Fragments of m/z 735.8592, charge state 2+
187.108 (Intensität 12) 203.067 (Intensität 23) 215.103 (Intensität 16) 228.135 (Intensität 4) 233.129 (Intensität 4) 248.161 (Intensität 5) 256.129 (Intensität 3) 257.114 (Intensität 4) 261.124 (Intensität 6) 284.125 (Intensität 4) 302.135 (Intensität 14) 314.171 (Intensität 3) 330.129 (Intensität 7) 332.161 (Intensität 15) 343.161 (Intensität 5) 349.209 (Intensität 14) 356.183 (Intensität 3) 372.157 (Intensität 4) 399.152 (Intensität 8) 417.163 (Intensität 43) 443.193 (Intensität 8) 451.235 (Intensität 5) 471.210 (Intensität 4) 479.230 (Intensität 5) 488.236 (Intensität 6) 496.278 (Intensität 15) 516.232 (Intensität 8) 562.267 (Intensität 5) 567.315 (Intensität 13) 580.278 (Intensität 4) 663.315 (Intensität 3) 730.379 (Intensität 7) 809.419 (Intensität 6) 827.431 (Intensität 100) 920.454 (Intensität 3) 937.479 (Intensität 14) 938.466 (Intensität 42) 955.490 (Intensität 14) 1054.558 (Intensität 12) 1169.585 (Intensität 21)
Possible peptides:
#1 SDVDVQPYAFTTK (prob. 99%)
Precursor error: +0.0 ppm | Backbone bonds with an ion: 10 of 12 | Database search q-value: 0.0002 | Protein: Nucleolar GTP-binding protein 1 (NOG1, Q02892) | Taxon: Saccharomyces cerevisiae | Observed mass: 1469.704 Da | Order not shown by the fragments: S1-D2, T12-K13
Fragment matches:
187.108 (Intensität 12) [internal DV-CO] 203.067 (Intensität 23) [b2+] 215.103 (Intensität 16) [internal DV] 228.135 (Intensität 4) [internal VQ] 233.129 (Intensität 4) [internal PY-CO] 248.161 (Intensität 5) [y2+] 256.129 (Intensität 3) [unassigned] 257.114 (Intensität 4) [unassigned] 261.124 (Intensität 6) [internal PY] 284.125 (Intensität 4) [b3-H2O+] 302.135 (Intensität 14) [b3+] 314.171 (Intensität 3) [internal VDV] 330.129 (Intensität 7) [internal DVD] 332.161 (Intensität 15) [internal PYA] 343.161 (Intensität 5) [internal DVQ] 349.209 (Intensität 14) [y3+] 356.183 (Intensität 3) [unassigned] 372.157 (Intensität 4) [unassigned] 399.152 (Intensität 8) [b4-H2O+] 417.163 (Intensität 43) [b4+] 443.193 (Intensität 8) [unassigned] 451.235 (Intensität 5) [unassigned] 471.210 (Intensität 4) [unassigned] 479.230 (Intensität 5) [internal PYAF] 488.236 (Intensität 6) [a5+] 496.278 (Intensität 15) [y4+] 516.232 (Intensität 8) [b5+] 562.267 (Intensität 5) [unassigned] 567.315 (Intensität 13) [y5+] 580.278 (Intensität 4) [internal PYAFT] 663.315 (Intensität 3) [unassigned] 730.379 (Intensität 7) [y6+] 809.419 (Intensität 6) [y7-H2O+] 827.431 (Intensität 100) [y7+] 920.454 (Intensität 3) [unassigned] 937.479 (Intensität 14) [y8-H2O+] 938.466 (Intensität 42) [y8-NH3+] 955.490 (Intensität 14) [y8+] 1054.558 (Intensität 12) [y9+] 1169.585 (Intensität 21) [y10+]

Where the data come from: Source organism: Saccharomyces cerevisiae. Recorded for this sample: material: affinity pull-down eluate. The proteins underwent trypsin digestion. The measurements were made on Orbitrap Fusion Lumos. Fragments with a clear isotope pattern were recalculated as singly charged ions.